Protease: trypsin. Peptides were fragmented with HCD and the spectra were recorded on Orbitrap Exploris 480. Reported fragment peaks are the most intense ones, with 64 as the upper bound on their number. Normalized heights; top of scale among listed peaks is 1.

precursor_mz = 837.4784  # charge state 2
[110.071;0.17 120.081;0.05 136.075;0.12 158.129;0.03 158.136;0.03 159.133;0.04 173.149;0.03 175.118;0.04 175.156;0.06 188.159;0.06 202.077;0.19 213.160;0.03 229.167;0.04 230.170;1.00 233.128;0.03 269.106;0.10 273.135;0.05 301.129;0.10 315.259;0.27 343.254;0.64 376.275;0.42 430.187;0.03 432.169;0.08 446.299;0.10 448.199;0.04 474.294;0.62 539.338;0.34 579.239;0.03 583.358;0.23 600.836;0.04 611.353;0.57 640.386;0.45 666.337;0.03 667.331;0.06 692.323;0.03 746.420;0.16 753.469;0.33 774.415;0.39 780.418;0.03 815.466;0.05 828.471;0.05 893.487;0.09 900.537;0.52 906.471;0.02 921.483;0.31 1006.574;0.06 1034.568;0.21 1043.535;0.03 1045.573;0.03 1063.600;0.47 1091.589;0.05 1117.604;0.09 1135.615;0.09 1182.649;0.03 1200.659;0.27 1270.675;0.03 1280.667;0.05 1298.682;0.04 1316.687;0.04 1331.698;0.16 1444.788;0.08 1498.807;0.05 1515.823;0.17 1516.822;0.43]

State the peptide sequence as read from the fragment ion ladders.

A neutral mass of 1672.942 Da follows from the precursor at m/z 837.4784 with charge 2+.

The y series goes from the C-terminus, and its starting value is water plus a proton (19.018):
y1 376.275: +357.257 = K(+229.16)
y2 539.338: +163.063 = Y
y3 640.386: +101.048 = T
y4 753.469: +113.083 = L/I
y5 900.537: +147.068 = F
y6 1063.600: +163.063 = Y
y7 1200.659: +137.059 = H
y8 1331.698: +131.039 = M
Step from the last y ion to MH+: 342.25 = L/I with the terminal +229.16

b series | from N-terminus | start H+ (1.007):
b1 343.254: +342.247 = L/I with the terminal +229.16
b2 474.294: +131.040 = M
b3 611.353: +137.059 = H
b4 774.415: +163.062 = Y
b5 921.483: +147.068 = F
b6 1034.568: +113.085 = L/I
b7 1135.615: +101.047 = T
b8 1298.682: +163.067 = Y
End of the b ladder to MH+ - H2O: 357.26 = K(+229.16)

It matches [+229.1629]-LMHYFLTYK[+229.1629], which is 1672.942 Da by calculation. Telling L from I takes more than these masses.

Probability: 0.99
Peak identities:
imm(H)	110.071
imm(F)	120.081
imm(Y)	136.075
intact tag	230.170
internal MH	269.106
internal HY-CO	273.135
internal HY	301.129
a1	315.259
b1	343.254
y1	376.275
internal MHY	432.169
a2	446.299
internal HYF	448.199
b2	474.294
y2	539.338
internal MHYF	579.239
a3	583.358
y7²⁺	600.836
b3	611.353
y3	640.386
a4	746.420
y4	753.469
b4	774.415
precursor-H2O²⁺	828.471
a5	893.487
y5	900.537
b5	921.483
a6	1006.574
b6	1034.568
y6	1063.600
b7-H2O	1117.604
b7	1135.615
y7-H2O	1182.649
y7	1200.659
a8	1270.675
b8-H2O	1280.667
b8	1298.682
y8	1331.698